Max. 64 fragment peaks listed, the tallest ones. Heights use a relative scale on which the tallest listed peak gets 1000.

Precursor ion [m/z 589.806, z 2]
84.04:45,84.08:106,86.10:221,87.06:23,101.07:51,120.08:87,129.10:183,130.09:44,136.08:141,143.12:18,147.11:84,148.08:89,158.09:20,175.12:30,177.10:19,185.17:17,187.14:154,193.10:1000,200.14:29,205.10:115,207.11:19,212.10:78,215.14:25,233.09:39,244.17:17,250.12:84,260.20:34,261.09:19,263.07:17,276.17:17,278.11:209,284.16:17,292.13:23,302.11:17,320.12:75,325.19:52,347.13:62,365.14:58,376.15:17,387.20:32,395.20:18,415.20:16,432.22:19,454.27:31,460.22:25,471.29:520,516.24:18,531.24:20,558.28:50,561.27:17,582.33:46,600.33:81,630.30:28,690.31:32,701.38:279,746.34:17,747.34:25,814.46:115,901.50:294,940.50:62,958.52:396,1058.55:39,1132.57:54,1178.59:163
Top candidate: (+57.02)-YGSLTEPNIK, 70%
Precursor neutral mass: 1177.597 Da
Matched peaks: y1 at 147.11, y2 at 260.20, y4 at 471.29, y5 at 600.33, y6 at 701.38, y7 at 814.46, y8 at 901.50, y9 at 958.52, b2 at 278.11, b3 at 365.14, y1-H2O at 129.10, y1-NH3 at 130.09, y4-NH3 at 454.27, y5-H2O at 582.33, y9-H2O at 940.50, b3-H2O at 347.13, b4-H2O at 460.22, b5-H2O at 561.27, b6-H2O at 690.31, a1 at 193.10, a2 at 250.12, internal LT-CO at 187.14, internal PN at 212.10, internal LT at 215.14, internal PNI at 325.19, immonium E-H2O at 84.04, immonium K-NH3 at 84.08, immonium L/I at 86.10, immonium N at 87.06, immonium Y at 136.08

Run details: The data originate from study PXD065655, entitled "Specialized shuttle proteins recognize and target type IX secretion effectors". The sample is from Flavobacterium johnsoniae. The digest was prepared with trypsin. Data acquired on Q Exactive Plus. Multiply charged fragments may be listed at their singly charged m/z, since the data were charge-deconvoluted.